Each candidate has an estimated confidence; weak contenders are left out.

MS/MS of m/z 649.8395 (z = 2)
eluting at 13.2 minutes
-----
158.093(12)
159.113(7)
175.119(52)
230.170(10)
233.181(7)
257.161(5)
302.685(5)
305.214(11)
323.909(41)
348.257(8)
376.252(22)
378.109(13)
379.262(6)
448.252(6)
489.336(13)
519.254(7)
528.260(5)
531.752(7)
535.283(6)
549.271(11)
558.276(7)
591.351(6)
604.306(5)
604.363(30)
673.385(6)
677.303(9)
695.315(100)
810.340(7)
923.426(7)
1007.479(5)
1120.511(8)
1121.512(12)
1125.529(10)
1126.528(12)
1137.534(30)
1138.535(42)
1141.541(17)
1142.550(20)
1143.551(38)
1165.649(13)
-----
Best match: [+304.2071]-ALDC[+57.0215]SSSVR 99%
Modified residues: a TMTpro tag on the N-terminus and carbamidomethylation on C4
Calculated mass: 1297.6621 Da
Bond coverage: 6 of 8
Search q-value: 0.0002
Measured neutral mass: 1297.664 Da
Residues whose order the peaks leave open: S6-V8
Peak annotations:
-----
158.093(12) [y1-NH3]
159.113(7) [unknown]
175.119(52) [y1]
230.170(10) [unknown]
233.181(7) [unknown]
257.161(5) [y2-NH3]
302.685(5) [unknown]
305.214(11) [cleaved tag]
323.909(41) [unknown]
348.257(8) [a1]
376.252(22) [b1]
378.109(13) [unknown]
379.262(6) [unknown]
448.252(6) [y4]
489.336(13) [b2]
519.254(7) [unknown]
528.260(5) [unknown]
531.752(7) [unknown]
535.283(6) [y5]
549.271(11) [unknown]
558.276(7) [unknown]
591.351(6) [unknown]
604.306(5) [unknown]
604.363(30) [b3]
673.385(6) [unknown]
677.303(9) [y6-H2O]
695.315(100) [y6]
810.340(7) [y7]
923.426(7) [y8]
1007.479(5) [b7-H2O]
1120.511(8) [unknown]
1121.512(12) [unknown]
1125.529(10) [unknown]
1126.528(12) [unknown]
1137.534(30) [unknown]
1138.535(42) [unknown]
1141.541(17) [unknown]
1142.550(20) [unknown]
1143.551(38) [unknown]
1165.649(13) [unknown]
-----

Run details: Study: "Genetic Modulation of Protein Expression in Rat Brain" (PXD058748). Sample: Rattus norvegicus. Conditions of this sample: material: whole brain. Proteins were digested with trypsin. Instrument: Orbitrap Fusion, HCD.